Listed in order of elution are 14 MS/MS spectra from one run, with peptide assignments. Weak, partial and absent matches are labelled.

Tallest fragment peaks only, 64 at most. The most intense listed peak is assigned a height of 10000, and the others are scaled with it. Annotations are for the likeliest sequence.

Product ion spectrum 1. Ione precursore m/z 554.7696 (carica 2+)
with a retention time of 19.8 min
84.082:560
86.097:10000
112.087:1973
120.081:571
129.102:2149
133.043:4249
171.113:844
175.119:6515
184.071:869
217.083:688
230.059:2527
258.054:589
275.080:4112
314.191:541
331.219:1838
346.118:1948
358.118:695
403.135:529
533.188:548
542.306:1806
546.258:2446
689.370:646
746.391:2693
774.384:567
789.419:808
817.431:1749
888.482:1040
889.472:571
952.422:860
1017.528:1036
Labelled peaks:
ion	m/z
y1	175.119
y2	331.219
b2	275.080
b3	346.118
b4	403.135
y2-NH3	314.191
y4-NH3	542.306
y5-NH3	689.370
y6-NH3	746.391
y7-NH3	817.431
b2-NH3	258.054
b5-NH3	533.188
a1	133.043
precursor-NH3^2+	546.258
R-NH3 immonium	112.087
F immonium	120.081
First choice: C[Carbamidomethyl]NAGFVERR (fairly high, 90%)
Molecular formula: C45H73N17O14S
Calculated monoisotopic mass: 1107.5244 Da
Matched intensity: 59%
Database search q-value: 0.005
Stretches of unproven order: C1-N2, F5-E7

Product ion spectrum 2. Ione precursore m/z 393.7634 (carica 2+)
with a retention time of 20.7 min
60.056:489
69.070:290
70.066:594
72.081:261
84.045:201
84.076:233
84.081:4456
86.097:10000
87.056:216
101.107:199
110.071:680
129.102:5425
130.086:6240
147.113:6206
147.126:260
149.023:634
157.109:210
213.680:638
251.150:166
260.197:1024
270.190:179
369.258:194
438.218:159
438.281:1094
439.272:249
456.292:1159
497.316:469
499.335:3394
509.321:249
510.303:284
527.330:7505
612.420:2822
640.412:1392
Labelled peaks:
ion	m/z
y1	147.113
y2	260.197
b2	270.190
b3	369.258
b4	456.292
b5	527.330
b6	640.412
y1-H2O	129.102
y1-NH3	130.086
b4-H2O	438.281
b5-H2O	509.321
b5-NH3	510.303
a5	499.335
a6	612.420
V immonium	72.081
K-NH3 immonium	84.081
L/I immonium	86.097
K immonium	101.107
First choice: RLVSAIK (medium, 80%)

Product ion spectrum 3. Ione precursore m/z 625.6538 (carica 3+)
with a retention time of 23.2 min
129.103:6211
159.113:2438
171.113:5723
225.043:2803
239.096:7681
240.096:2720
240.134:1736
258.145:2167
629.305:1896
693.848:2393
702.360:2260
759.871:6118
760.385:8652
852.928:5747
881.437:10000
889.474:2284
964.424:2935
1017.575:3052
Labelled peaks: none
First choice: no reliable match

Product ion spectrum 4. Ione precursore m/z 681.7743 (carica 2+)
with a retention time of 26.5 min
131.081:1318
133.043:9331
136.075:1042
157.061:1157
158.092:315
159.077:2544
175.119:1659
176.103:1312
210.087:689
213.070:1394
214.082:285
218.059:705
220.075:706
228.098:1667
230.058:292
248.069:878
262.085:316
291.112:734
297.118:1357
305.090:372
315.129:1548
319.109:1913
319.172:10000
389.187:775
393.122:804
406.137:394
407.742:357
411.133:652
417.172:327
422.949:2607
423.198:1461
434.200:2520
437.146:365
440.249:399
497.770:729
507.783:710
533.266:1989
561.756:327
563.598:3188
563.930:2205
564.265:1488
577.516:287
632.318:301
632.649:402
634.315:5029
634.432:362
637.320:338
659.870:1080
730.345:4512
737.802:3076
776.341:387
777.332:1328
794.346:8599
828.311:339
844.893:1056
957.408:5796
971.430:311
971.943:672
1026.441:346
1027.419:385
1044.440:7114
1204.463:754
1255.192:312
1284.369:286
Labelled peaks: none
First choice: no peptide assigned

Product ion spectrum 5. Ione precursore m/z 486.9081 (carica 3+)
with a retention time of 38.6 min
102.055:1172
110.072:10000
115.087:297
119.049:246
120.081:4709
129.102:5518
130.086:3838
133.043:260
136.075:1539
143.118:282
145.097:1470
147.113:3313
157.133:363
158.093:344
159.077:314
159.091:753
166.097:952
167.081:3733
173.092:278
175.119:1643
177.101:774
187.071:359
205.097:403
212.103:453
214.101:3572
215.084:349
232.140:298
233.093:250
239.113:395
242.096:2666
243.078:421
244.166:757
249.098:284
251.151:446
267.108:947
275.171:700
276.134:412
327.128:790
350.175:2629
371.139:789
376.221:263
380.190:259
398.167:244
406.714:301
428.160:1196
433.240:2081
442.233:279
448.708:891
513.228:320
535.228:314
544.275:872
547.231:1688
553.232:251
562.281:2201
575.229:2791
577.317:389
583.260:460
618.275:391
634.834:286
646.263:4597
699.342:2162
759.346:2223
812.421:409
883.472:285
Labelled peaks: none
First choice: unassigned

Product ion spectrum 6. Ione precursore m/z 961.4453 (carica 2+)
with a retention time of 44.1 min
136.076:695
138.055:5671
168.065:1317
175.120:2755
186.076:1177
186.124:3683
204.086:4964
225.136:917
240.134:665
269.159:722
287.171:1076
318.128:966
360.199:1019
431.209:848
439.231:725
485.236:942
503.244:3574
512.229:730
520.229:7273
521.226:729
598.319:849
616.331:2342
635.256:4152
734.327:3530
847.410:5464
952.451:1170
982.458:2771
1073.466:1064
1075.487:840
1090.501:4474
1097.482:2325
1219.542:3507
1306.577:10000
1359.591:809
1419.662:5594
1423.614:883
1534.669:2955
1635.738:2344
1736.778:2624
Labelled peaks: none
First choice: no reliable match

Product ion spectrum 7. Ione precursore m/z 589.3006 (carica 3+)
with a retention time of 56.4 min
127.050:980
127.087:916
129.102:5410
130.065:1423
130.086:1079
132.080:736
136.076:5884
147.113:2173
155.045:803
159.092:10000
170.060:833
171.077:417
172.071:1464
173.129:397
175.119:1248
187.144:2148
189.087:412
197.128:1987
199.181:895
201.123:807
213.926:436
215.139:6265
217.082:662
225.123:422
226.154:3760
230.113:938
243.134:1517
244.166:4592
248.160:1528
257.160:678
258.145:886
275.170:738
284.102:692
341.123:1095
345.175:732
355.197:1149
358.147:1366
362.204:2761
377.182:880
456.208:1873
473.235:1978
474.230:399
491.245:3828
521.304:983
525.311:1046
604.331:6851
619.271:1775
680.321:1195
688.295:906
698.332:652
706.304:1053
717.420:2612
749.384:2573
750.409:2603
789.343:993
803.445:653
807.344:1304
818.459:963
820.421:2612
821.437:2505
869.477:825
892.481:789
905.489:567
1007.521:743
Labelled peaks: none
First choice: unknown

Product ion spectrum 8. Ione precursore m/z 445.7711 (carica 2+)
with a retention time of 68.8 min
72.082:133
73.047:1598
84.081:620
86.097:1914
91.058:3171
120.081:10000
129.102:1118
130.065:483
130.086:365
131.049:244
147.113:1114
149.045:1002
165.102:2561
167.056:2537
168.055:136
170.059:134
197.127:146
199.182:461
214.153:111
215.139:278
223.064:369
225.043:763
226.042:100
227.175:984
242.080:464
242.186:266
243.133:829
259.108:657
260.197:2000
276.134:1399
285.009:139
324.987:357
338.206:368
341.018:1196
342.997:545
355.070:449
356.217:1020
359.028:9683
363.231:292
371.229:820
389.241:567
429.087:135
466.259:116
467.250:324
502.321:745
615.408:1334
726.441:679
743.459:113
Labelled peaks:
ion	m/z
y1	147.113
y2	260.197
y3	389.241
y4	502.321
y5	615.408
y6	743.459
b2	276.134
y1-H2O	129.102
y1-NH3	130.086
y2-H2O	242.186
y3-H2O	371.229
y6-NH3	726.441
y6-H2O^2+	363.231
b2-NH3	259.108
int IL-CO	199.182
int LE-CO	215.139
int IL	227.175
int LE	243.133
int ILE-H2O	338.206
int ILE	356.217
K-NH3 immonium	84.081
L/I immonium	86.097
F immonium	120.081
First choice: FQILELK (fairly high, 95%)
Molecular formula: C43H71N9O11
Calculated monoisotopic mass: 889.5273 Da
Matched intensity: 51%
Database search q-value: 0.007
Stretches of unproven order: none

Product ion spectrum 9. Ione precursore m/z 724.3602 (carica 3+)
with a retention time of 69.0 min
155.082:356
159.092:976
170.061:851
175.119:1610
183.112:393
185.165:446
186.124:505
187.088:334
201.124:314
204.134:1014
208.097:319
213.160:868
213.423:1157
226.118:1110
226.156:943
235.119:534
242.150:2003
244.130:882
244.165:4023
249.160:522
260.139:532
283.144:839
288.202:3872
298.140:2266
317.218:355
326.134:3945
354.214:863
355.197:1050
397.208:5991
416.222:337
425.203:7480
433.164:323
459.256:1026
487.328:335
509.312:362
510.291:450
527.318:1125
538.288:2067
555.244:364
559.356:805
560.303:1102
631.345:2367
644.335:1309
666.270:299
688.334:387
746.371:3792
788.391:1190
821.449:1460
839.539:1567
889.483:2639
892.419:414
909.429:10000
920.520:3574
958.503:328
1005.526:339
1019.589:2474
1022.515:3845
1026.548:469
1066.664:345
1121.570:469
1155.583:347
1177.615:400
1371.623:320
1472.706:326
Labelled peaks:
ion	m/z
y1	175.119
y2	288.202
y7	889.483
y8	1026.548
y9	1155.583
y12	1472.706
b2	242.150
First choice: LQVDSGVTSEEHPELFDIR (medium, 70%)

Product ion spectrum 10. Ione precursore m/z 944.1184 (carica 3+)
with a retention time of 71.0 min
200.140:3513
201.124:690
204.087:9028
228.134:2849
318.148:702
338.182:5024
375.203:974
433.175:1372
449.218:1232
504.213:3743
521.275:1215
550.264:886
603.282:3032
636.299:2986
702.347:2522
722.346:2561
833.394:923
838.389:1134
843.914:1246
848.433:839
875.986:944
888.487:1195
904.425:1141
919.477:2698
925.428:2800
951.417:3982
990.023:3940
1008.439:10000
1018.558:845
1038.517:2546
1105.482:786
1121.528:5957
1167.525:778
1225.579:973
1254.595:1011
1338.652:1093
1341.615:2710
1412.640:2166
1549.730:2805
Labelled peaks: none
First choice: none found
Part of the spectrum fits: AVM[Oxidation]DAVVMATENGSTTIIGGGDTATC[Carbamidomethyl]AAK, charge 3, m/z 943.45; its peaks: b3 318.148, b4 433.175, y4 449.218, b5 504.213, y5 550.264, b6 603.282, b7 702.347, y7 722.346, b8 833.394, b9 904.425, y10 951.417, y11 1008.439, y12 1121.528

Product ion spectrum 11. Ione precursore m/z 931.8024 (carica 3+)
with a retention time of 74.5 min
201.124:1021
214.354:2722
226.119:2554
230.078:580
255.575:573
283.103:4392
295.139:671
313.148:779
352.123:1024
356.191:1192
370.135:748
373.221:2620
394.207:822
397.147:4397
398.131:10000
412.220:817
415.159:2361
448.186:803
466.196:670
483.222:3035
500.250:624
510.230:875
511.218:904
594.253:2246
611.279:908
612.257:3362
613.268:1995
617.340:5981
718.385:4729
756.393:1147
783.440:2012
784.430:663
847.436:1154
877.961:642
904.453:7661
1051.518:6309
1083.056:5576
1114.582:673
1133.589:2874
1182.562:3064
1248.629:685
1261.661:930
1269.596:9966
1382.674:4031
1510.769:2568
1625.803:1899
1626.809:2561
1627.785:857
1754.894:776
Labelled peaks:
ion	m/z
y3	373.221
y5	617.340
y6	718.385
y7	847.436
y8	904.453
y9	1051.518
y10	1182.562
y11	1269.596
y12	1382.674
y13	1510.769
y14	1625.803
y19^2+	1083.056
y20^2+	1133.589
b4	415.159
y3-NH3	356.191
b3-NH3	283.103
b4-H2O	397.147
b4-NH3	398.131
b5-H2O	510.230
b5-NH3	511.218
b6-H2O	611.279
b6-NH3	612.257
int LS	201.124
int PQ	226.119
int ND	230.078
int PQS-H2O	295.139
int PQS	313.148
int PQSV	412.220
y14 M+1	1626.809
First choice: QGNDITPQSVKDKLSMFGETPFPTR (high, 99%)
Molecular formula: C122H193N33O40S
Calculated monoisotopic mass: 2792.3803 Da
Matched intensity: 80%
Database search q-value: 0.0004
Stretches of unproven order: Q1-D4, P7-K11, P21-F22, P23-R25

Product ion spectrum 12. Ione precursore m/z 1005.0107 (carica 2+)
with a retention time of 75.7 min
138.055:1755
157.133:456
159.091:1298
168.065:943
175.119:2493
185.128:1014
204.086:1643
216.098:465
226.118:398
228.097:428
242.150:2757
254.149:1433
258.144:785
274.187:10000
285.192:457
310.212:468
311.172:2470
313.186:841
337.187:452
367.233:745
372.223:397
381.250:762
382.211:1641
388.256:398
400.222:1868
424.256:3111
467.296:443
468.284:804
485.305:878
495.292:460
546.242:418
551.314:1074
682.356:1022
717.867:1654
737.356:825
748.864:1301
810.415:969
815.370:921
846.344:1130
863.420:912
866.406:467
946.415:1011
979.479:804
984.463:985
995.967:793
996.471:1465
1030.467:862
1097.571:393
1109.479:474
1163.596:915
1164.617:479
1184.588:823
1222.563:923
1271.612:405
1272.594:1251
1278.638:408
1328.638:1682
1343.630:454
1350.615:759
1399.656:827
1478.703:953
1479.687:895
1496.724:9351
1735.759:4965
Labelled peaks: none
First choice: not identified

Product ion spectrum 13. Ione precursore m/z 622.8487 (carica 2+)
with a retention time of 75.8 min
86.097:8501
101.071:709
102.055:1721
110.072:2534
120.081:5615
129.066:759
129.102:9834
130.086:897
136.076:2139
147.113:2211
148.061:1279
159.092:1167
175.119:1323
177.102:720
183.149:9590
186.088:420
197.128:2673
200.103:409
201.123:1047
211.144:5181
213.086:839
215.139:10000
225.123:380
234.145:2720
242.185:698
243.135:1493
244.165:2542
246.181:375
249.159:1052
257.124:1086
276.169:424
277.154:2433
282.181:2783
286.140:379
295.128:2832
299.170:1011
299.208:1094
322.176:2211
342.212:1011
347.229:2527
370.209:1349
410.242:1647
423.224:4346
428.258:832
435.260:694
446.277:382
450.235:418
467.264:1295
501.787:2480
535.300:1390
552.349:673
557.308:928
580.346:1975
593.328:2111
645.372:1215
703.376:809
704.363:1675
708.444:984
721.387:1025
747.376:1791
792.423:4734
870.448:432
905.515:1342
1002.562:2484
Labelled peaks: none
First choice: unassigned

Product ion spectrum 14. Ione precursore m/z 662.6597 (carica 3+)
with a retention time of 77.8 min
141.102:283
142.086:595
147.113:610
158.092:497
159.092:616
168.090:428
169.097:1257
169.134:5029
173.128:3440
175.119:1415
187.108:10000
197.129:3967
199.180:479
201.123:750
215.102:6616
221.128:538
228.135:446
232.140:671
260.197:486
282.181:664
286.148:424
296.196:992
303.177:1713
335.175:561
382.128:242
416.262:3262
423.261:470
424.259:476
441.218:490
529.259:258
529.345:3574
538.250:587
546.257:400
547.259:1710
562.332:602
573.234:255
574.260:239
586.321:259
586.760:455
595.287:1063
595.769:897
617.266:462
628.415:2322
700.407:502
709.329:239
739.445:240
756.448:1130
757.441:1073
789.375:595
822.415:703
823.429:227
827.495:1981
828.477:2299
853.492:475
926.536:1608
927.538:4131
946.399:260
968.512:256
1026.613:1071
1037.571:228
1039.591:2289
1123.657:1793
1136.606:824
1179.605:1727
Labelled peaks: none
First choice: unknown

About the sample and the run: Species sampled: Dreissena polymorpha. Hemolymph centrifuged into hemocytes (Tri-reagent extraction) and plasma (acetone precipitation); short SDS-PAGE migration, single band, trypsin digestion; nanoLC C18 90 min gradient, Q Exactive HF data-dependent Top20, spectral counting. Protease for the digest: trypsin. Measured on Q Exactive HF.